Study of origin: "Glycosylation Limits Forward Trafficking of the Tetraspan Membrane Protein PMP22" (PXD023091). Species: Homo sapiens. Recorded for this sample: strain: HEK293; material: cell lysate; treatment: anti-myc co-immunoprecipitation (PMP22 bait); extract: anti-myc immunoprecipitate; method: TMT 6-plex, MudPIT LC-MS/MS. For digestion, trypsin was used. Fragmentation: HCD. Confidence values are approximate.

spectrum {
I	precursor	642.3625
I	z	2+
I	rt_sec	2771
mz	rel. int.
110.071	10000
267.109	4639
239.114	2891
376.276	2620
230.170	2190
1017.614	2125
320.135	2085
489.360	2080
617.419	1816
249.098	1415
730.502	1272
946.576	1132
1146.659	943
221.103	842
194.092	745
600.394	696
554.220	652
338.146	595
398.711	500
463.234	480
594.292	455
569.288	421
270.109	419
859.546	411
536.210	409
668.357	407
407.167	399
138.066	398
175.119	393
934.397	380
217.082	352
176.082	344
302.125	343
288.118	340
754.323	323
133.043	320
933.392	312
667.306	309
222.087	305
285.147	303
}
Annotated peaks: 376.276 is y1, 489.360 is y2, 617.419 is y3, 730.502 is y4, 859.546 is y5, 946.576 is y6, 1017.614 is y7, 1146.659 is y8, 267.109 is b2, 338.146 is b3, 554.220 is b5, 667.306 is b6, 600.394 is y3-NH3, 249.098 is b2-H2O, 320.135 is b3-H2O, 407.167 is b4-H2O, 536.210 is b5-H2O, 239.114 is a2, 217.082 is internal-SE, 270.109 is internal-EAS-H2O, 288.118 is internal-EAS, 110.071 is immonium H, 230.170 is intact tag
Likeliest peptide: HEASEIQIK(tmt) - 99%
Mass error: +1.6 ppm | Bond coverage: 8 of 8 | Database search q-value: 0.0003 | Organism: Homo sapiens | Measured neutral mass: 1282.710 Da